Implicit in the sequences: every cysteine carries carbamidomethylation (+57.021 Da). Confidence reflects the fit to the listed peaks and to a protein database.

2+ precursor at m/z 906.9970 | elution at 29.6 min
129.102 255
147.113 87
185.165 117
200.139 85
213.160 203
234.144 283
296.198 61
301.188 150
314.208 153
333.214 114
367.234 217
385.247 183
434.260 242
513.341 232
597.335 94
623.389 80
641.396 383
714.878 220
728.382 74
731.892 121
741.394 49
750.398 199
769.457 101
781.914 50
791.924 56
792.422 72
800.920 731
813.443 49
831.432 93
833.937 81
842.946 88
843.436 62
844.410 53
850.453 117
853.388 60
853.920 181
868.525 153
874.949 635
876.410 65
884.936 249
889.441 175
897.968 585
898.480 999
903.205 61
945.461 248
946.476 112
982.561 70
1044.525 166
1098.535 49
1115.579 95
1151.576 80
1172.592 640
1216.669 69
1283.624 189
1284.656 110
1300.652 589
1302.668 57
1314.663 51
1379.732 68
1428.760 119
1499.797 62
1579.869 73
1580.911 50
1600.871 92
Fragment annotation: {"precursor-NH3(2+)": 898.480, "y15(2+)": 800.920, "y11": 1172.592, "y12": 1300.652, "b6": 641.396, "y2": 234.144, "y1-H2O": 129.102, "y8": 945.461, "y4": 434.260, "b5": 513.341, "y13(2+)": 714.878, "b4-H2O": 367.234, "b2": 213.160, "y14(2+)": 750.398, "y12-NH3": 1283.624, "b4": 385.247, "y9": 1044.525, "b3": 314.208, "b9": 868.525, "TAK internal": 301.188, "b14-H2O(2+)": 731.892, "y13": 1428.760, "a2": 185.165, "y16(2+)": 850.453, "y3": 333.214, "b8": 769.457, "y10": 1115.579, "y7": 831.432, "y1": 147.113, "AK internal": 200.139, "b16(2+)": 833.937, "b6-H2O": 623.389, "y15-H2O(2+) M+1": 792.422, "b10": 982.561, "b12": 1216.669, "b13": 1379.732, "y14": 1499.797, "b3-H2O": 296.198, "y15-H2O(2+)": 791.924, "b15-NH3(2+)": 781.914, "y10-NH3": 1098.535, "y14-H2O(2+)": 741.394}
Candidate: IVTAKQGAVNSFYTVSK
P(correct): 99%
Precursor mass error: +0.7 ppm
Backbone bonds with an ion: 15 of 16
Precursor neutral mass: 1811.979 Da

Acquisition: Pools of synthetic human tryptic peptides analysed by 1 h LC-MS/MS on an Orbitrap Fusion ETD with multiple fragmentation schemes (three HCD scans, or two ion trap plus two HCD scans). Experimental condition: run type: standard. Precursor fragmentation: HCD. Sample: chemically synthesised peptides.